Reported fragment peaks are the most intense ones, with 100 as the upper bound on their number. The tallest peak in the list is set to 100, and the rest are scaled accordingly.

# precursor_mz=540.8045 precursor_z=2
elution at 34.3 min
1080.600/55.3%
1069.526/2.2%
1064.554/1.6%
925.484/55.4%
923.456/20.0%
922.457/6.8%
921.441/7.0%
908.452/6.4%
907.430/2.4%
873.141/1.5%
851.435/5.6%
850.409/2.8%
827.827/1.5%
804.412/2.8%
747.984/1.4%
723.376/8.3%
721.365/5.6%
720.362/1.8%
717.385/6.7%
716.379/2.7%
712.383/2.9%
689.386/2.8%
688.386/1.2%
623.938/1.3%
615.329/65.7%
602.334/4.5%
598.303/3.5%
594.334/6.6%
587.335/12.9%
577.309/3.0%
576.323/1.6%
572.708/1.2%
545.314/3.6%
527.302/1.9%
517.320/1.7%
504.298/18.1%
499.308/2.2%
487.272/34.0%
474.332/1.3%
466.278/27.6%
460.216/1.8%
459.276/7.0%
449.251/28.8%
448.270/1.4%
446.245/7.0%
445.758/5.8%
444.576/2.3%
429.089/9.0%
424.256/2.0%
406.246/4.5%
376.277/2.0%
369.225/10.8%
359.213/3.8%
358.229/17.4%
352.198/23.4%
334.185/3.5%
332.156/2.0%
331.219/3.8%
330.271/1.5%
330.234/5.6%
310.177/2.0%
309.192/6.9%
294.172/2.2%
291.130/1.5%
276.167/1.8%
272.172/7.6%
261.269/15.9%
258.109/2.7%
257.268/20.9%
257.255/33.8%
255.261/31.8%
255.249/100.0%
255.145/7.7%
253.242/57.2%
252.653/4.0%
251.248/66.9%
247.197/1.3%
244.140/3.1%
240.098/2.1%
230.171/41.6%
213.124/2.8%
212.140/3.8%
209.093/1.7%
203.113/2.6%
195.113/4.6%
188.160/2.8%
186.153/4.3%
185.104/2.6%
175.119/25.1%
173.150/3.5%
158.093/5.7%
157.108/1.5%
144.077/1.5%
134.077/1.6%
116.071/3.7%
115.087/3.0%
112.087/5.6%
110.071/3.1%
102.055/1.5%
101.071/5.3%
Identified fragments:
Q immonium: 101.07
E immonium: 102.06
R-NH3 immonium: 112.09
y1-H2O+: 157.11
y1-NH3+: 158.09
y1+: 175.12
cleaved tag: 230.17
y2-NH3+: 255.15
y2+: 272.17
a1+: 330.23
y3-NH3+: 352.20
b1+: 358.23
y3+: 369.23
y4-H2O+: 448.27
y4-NH3+: 449.25
a2+: 459.28
y4+: 466.28
b2+: 487.27
y5-NH3+: 577.31
a3+: 587.34
y5+: 594.33
b3-NH3+: 598.30
b3+: 615.33
b4+: 712.38
y6+: 723.38
parent+: 1080.60
Suggested sequence: [TMT6plex]-QEQPPPR (confidence 99%)
PTMs: a TMT 6/10/11-plex tag on the N-terminus | Monoisotopic mass: 1079.5926 Da | Error: +1.7 ppm | Explained intensity: 40% | Protein match: Methanethiol oxidase (A0A3Q2CXJ8) | Location: 370-376 | Organism: Cyprinodon variegatus | Order taken from the database: none

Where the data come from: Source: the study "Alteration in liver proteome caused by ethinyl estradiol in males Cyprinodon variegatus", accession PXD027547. Sample species: Cyprinodon variegatus. The sample: run type: fraction series; material: liver; sex: male; TMT mix: 5 ethinyl estradiol 100 ng/L pools and 5 solvent control (DMSO) pools; time: 7 days exposure. The enzyme used for digestion was trypsin. Note that the instrument was LTQ Orbitrap Elite.